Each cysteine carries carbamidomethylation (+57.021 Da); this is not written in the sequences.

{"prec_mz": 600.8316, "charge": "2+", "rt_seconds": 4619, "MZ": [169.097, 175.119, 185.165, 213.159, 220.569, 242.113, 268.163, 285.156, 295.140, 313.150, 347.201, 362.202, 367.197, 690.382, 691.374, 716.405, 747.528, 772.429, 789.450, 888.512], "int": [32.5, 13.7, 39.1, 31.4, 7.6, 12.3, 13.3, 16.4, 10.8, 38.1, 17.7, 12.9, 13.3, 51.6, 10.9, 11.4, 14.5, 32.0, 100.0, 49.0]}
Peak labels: y1 +R at 175.119 | y3 +TA at 347.201 | y6 +TLE at 690.382 | y7 +V at 789.450 | y8 +V at 888.512 | b3 +SGP at 242.113 | b4 +A at 313.150 | y7-NH3 at 772.429 | b4-H2O at 295.140 | a4 at 285.156 | int PA at 169.097 | int PAV at 268.163
Shortlist: {"SGPAVVTLETAR": "99%"}
Modified residues: none
Elemental formula: C51H89N15O18
Mass error: -2.0 ppm
Intensity explained: 73%
Bonds covered: 6 of 11
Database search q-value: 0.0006
Observed mass: 1199.649 Da
Order not shown by the fragments: S1-P3, T7-E9, T10-A11

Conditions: Experimental condition: organism: Synechococcus sp; material: cells; medium: Aquil synthetic seawater. Protease: trypsin. Recorded on Q Exactive.